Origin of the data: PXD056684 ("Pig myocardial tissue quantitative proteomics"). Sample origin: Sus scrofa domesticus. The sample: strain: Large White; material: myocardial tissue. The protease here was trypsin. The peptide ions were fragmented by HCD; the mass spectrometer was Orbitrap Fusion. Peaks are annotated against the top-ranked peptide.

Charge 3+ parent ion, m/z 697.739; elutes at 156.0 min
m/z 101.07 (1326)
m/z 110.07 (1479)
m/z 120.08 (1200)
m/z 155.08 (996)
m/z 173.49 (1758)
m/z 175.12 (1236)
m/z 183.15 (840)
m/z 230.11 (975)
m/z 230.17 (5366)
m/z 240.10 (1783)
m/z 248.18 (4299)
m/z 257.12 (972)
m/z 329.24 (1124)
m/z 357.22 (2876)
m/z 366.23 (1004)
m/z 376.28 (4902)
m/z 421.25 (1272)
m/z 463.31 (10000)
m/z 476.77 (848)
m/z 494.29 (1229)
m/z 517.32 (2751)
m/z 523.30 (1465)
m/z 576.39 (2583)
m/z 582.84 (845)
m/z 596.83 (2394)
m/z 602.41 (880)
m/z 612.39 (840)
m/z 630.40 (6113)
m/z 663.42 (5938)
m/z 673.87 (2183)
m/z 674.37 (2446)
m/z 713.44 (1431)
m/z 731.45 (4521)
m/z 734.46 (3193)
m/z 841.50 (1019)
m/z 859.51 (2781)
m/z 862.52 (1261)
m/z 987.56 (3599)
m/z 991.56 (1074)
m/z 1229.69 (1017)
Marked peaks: immonium Q = 101.07 | internal TQ = 230.11 | whole tag = 230.17 | internal QQ = 257.12 | b1 = 329.24 | y1 = 376.28 | y2 = 463.31 | b3 = 517.32 | y3 = 576.39 | a4 = 602.41 | b4-H2O = 612.39 | b4 = 630.40 | y4 = 663.42 | b5-H2O = 713.44 | b5 = 731.45 | y5 = 734.46 | b6-H2O = 841.50 | b6 = 859.51 | y6 = 862.52 | b7 = 987.56 | y7 = 991.56 | b9 = 1229.69
Putative peptide: [TMT6plex]-VTSLTQQLEQASISK[TMT6plex]
ID confidence: confident, 99%
Not ruled out: none
PTMs: a TMT 6/10/11-plex tag on the N-terminus and a TMT 6/10/11-plex tag on K15; Formula: C85[13C]8H161N21[15N]2O30; Calculated monoisotopic mass: 2090.1989 Da; Share of listed intensity explained: 68%; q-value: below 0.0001; Residues whose order the peaks leave open: T2-S3